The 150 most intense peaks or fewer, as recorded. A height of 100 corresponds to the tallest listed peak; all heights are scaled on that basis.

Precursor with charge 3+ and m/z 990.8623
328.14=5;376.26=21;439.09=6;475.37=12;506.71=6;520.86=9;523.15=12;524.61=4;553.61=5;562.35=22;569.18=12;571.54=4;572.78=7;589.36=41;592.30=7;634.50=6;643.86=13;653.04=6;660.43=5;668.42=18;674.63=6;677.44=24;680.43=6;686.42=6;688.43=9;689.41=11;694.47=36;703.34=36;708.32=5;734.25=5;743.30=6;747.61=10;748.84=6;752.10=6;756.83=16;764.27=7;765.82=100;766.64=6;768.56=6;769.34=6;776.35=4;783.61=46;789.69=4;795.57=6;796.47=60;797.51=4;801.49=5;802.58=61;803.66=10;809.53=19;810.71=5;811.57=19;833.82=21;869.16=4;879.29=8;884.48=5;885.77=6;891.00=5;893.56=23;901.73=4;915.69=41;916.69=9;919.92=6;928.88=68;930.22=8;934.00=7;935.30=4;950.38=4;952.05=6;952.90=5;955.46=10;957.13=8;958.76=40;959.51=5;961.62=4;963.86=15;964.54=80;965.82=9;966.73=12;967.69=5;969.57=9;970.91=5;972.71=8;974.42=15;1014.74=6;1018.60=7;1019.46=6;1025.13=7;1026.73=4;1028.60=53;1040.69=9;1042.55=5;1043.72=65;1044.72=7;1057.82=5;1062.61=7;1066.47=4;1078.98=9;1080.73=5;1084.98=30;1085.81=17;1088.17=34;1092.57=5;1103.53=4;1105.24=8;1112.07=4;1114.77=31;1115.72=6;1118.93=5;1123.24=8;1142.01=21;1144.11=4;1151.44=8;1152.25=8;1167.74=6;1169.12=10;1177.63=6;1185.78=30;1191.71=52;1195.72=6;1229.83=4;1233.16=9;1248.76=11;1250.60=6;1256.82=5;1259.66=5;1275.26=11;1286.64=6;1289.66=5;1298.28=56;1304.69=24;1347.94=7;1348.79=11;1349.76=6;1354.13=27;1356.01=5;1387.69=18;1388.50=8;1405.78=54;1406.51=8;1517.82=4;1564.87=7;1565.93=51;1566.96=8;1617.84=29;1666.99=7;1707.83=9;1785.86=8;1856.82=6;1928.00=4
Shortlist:
* [TMT6plex]-SHDVQPFTYTPDPAAAGALNVNVK[TMT6plex] [firm, 99%]
Modifications: a TMT 6/10/11-plex tag on the N-terminus and a TMT 6/10/11-plex tag on K24 | Chemical formula: C128[13C]8H210N32[15N]2O40 | Calculated monoisotopic mass: 2969.5653 Da | Error: -0.1 ppm | Species: Homo sapiens | Stretches of unproven order: S1-V4, T8-Y9, P11-D12, G17-A18
Peak identities: 376.26: y1; 475.37: y2; 520.86: b7(2+); 589.36: y3; 668.42: b4; 677.44: y12(2+); 688.43: y4; 703.34: b10(2+); 783.61: y14(2+); 796.47: b5; 797.51: b5 iso1; 802.58: y5; 803.66: y5 iso1; 809.53: b12(2+); 893.56: b6; 915.69: y6; 916.69: y6 iso1; 928.88: b15(2+); 955.46: b16-H2O(2+); 964.54: b16(2+); 969.57: y7-NH3; 1028.60: b18(2+); 1040.69: b7; 1043.72: y8; 1044.72: y8 iso1; 1084.98: b19(2+); 1088.17: y19(2+); 1114.77: y9; 1115.72: y9 iso1; 1142.01: b20(2+); 1152.25: y20(2+); 1167.74: y10-H2O; 1185.78: y10; 1191.71: b21(2+); 1248.76: b22(2+); 1256.82: y11; 1298.28: b23(2+); 1304.69: b9; 1387.69: b10-H2O; 1388.50: b10-H2O iso1; 1405.78: b10; 1565.93: y14; 1566.96: y14 iso1; 1617.84: b12; 1666.99: y15; 1785.86: b14; 1928.00: b16

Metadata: The sample was prepared from Homo sapiens. Conditions of this sample: run type: fraction series; strain: Jurkat; material: cells; health: T-cell acute lymphoblastic leukemia cell line; time: 4 hours; tmt channels: vehicle (DMSO) x3, ALV1 1 µM, ALV2 1 µM; fraction: 13. Digested with trypsin. Spectra from Orbitrap Fusion Lumos, fragmentation method CID. Fragment masses are of low resolution, good to about 0.5 m/z.